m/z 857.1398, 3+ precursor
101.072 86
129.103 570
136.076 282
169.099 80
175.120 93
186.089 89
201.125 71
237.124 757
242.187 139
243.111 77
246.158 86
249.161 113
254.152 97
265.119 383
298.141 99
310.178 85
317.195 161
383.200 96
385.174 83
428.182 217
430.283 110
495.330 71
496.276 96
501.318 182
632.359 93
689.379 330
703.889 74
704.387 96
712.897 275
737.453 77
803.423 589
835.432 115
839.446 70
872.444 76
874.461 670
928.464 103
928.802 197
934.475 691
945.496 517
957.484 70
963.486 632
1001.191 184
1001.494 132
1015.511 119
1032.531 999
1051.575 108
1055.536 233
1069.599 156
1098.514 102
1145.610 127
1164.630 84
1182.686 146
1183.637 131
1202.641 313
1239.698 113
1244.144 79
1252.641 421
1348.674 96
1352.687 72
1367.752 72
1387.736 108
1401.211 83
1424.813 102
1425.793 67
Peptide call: KLPGVELSTGSLGQGLSAANGMALAAR, probable
Modified residues: none
Chemical formula: C109H189N33O36S
Theoretical neutral mass: 2568.3694 Da
Precursor mass error: +11.0 ppm
Bond coverage: 19 of 26
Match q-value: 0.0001
Protein: Transketolase (SAMN02745219_00565, A0A1M6C1U9)
Interpreted peaks:
* 101.072 = immonium Q
* 175.120 = y_1
* 186.089 = GQ internal
* 201.125 = LS internal
* 242.187 = b_2
* 243.111 = GQG internal
* 246.158 = y_2
* 254.152 = PGV internal
* 317.195 = y_3
* 430.283 = y_4
* 495.330 = b_5
* 496.276 = PGVEL internal
* 501.318 = y_5
* 632.359 = y_6
* 689.379 = y_7
* 703.889 = b_15-H2O^2
* 704.387 = b_15-NH3^2
* 712.897 = b_15^2
* 737.453 = b_7
* 803.423 = y_8
* 874.461 = y_9
* 928.464 = y_10-NH3
* 945.496 = y_10
* 1015.511 = y_11-NH3
* 1032.531 = y_11
* 1051.575 = b_11-H2O
* 1069.599 = b_11
* 1145.610 = y_12
* 1182.686 = b_12
* 1202.641 = y_13
* 1239.698 = b_13
* 1367.752 = b_14
* 1387.736 = y_15

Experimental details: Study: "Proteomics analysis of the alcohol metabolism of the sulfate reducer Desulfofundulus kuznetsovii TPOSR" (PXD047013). The sample was obtained from Desulfofundulus sp. TPOSR. Sample conditions: strain: TPOSR (DSM 110707); genome: GCF_011393055.1; material: cells; treatment: lactate (20 mM) as electron donor; time: mid-exponential phase. The digesting enzyme was trypsin. Fragmentation by HCD; spectra measured on Orbitrap Exploris 480.